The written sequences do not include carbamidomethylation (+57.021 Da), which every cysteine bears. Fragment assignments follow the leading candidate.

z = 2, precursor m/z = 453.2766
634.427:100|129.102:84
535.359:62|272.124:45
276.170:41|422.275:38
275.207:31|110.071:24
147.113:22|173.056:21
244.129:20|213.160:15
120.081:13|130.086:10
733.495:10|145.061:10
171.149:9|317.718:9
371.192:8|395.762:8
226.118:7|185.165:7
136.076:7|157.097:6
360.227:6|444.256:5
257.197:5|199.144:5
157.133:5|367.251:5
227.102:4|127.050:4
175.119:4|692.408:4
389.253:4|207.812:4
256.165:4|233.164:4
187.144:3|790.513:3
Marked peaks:
  147.113 y1
  275.207 y2
  422.275 y3
  535.359 y4
  634.427 y5
  317.718 y5^2
  733.495 y6
  367.251 y6^2
  790.513 y7
  395.762 y7^2
  173.056 b2
  272.124 b3
  371.192 b4
  129.102 y1-H2O
  130.086 y1-NH3
  257.197 y2-H2O
  145.061 a2
  244.129 a3
  157.097 int. GV
  171.149 int. VV-CO
  185.165 int. VL-CO
  199.144 int. VV
  213.160 int. VL
  256.165 int. GVV
  276.170 int. FK
  360.227 int. VLF
  389.253 int. LFK
  120.081 Imm-F
Best candidate: DGVVLFKK
Match confidence: 99%
Chemical formula: C43H72N10O11 | Mass error: +0.5 ppm | Share of listed intensity explained: 89% | Backbone bonds with an ion: 7 of 7 | From protein: Protein disulfide-isomerase (P4HB, P07237) | Order not fixed by the main ion series: none

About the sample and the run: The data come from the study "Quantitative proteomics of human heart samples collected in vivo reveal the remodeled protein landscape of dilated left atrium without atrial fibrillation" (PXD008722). The sample was obtained from Homo sapiens. Sample conditions: material: right atrium biopsy; clinical group: mitral valve regurgitation; fraction: 5. Proteins were cut into peptides with trypsin. Fragment spectra were generated by HCD and measured on Q Exactive.